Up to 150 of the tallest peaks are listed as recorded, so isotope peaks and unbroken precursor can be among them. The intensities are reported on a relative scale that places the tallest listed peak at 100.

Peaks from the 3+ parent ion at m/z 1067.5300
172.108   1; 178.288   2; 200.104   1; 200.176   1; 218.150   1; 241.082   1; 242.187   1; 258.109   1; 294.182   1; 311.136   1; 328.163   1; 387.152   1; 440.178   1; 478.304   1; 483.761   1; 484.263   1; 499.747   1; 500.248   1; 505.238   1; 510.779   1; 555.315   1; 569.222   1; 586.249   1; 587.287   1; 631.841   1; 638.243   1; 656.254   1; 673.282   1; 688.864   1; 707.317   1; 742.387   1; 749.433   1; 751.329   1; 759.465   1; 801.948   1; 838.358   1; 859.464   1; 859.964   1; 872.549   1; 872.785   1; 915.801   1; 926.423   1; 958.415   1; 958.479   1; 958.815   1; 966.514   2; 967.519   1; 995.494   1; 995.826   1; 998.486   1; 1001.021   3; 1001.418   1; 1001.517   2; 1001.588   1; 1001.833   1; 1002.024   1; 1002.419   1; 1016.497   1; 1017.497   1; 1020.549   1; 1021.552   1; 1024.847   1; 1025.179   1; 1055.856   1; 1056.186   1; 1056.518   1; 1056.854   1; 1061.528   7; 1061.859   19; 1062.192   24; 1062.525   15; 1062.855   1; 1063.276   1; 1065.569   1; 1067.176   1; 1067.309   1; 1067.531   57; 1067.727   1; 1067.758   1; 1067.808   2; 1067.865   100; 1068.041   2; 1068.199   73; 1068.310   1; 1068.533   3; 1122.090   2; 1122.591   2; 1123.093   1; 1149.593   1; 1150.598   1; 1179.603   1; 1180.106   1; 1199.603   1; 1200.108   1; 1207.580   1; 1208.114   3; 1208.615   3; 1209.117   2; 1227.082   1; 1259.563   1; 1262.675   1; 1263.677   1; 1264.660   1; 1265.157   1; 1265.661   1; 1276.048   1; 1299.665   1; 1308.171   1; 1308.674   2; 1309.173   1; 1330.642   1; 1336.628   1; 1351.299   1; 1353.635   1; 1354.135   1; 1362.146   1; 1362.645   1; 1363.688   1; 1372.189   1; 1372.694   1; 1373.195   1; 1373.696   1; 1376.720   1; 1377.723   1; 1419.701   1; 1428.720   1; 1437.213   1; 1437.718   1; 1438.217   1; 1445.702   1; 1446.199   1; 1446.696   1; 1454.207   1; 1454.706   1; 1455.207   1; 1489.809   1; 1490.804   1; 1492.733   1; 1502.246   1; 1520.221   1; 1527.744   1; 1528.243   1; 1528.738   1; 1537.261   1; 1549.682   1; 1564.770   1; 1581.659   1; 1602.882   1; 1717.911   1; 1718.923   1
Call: QAQEESLGDNKPADDLLNLEGVDRDLAFK
Confidence in the match: very high
Alternatives: none
Molecular formula: C136H218N38O51
Intensity explained: 47%
Backbone bonds with an ion: 21 of 28
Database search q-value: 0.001
Source protein: Transcription termination/antitermination protein NusA (nusA, P0AFF8)
Organism: Escherichia coli
Neutral mass: 3199.568 Da
Peptide ends: one end was not made by the enzyme
Fragment ions:
| m/z | ion |
|---|---|
| 172.108 | a2 |
| 200.104 | b2 |
| 258.109 | int. QE |
| 294.182 | y2 |
| 311.136 | b3-NH3 |
| 328.163 | b3 |
| 387.152 | int. QEE |
| 440.178 | b4-NH3 |
| 478.304 | y4 |
| 500.248 | int. DRDL |
| 510.779 | y9^2+ |
| 569.222 | b5-NH3 |
| 586.249 | b5 |
| 631.841 | y11^2+ |
| 656.254 | b6-NH3 |
| 673.282 | b6 |
| 688.864 | y12^2+ |
| 749.433 | y6 |
| 801.948 | y14^2+ |
| 859.464 | y15^2+ |
| 859.964 | y15^2+ isotope |
| 958.415 | b9 |
| 958.479 | y26^3+ |
| 958.815 | y26^3+ isotope |
| 1001.021 | y18^2+ |
| 1001.517 | y18^2+ isotope |
| 1002.024 | y18^2+ 2nd isotope |
| 1020.549 | y9 |
| 1021.552 | y9 isotope |
| 1024.847 | y28^3+ |
| 1025.179 | y28^3+ isotope |
| 1061.528 | precursor-H2O^3+ |
| 1061.859 | precursor-NH3^3+ |
| 1062.192 | precursor-NH3^3+ isotope |
| 1062.525 | precursor-NH3^3+ 2nd isotope |
| 1062.855 | precursor-NH3^3+ 3rd isotope |
| 1067.531 | precursor^3+ |
| 1122.090 | y20^2+ |
| 1122.591 | y20^2+ isotope |
| 1123.093 | y20^2+ 2nd isotope |
| 1149.593 | y10 |
| 1150.598 | y10 isotope |
| 1179.603 | y21^2+ |
| 1180.106 | y21^2+ isotope |
| 1199.603 | y22-NH3^2+ |
| 1200.108 | y22-NH3^2+ isotope |
| 1208.114 | y22^2+ |
| 1208.615 | y22^2+ isotope |
| 1209.117 | y22^2+ 2nd isotope |
| 1262.675 | y11 |
| 1263.677 | y11 isotope |
| 1264.660 | y23^2+ |
| 1265.157 | y23^2+ isotope |
| 1265.661 | y23^2+ 2nd isotope |
| 1299.665 | y24-NH3^2+ |
| 1308.171 | y24^2+ |
| 1308.674 | y24^2+ isotope |
| 1309.173 | y24^2+ 2nd isotope |
| 1353.635 | b25-NH3^2+ |
| 1354.135 | b25-NH3^2+ isotope |
| 1362.146 | b25^2+ |
| 1362.645 | b25^2+ isotope |
| 1363.688 | y25-H2O^2+ |
| 1372.694 | y25^2+ |
| 1373.195 | y25^2+ isotope |
| 1373.696 | y25^2+ 2nd isotope |
| 1376.720 | y12 |
| 1377.723 | y12 isotope |
| 1437.213 | y26^2+ |
| 1437.718 | y26^2+ isotope |
| 1438.217 | y26^2+ 2nd isotope |
| 1445.702 | b27-NH3^2+ |
| 1446.199 | b27-NH3^2+ isotope |
| 1446.696 | b27-NH3^2+ 2nd isotope |
| 1454.207 | b27^2+ |
| 1454.706 | b27^2+ isotope |
| 1455.207 | b27^2+ 2nd isotope |
| 1489.809 | y13 |
| 1490.804 | y13 isotope |
| 1492.733 | y27-NH3^2+ |
| 1527.744 | b28^2+ |
| 1528.243 | b28^2+ isotope |
| 1528.738 | b28^2+ 2nd isotope |
| 1581.659 | b15-NH3 |
| 1602.882 | y14 |
| 1717.911 | y15 |
| 1718.923 | y15 isotope |

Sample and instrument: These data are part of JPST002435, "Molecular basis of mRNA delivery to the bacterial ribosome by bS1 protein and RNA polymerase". This one is from Escherichia coli. Sample conditions: fraction: peptide SEC fraction 5. Protease for the digest: trypsin. For these measurements the instrument was Orbitrap Fusion Lumos and fragmentation was done by HCD.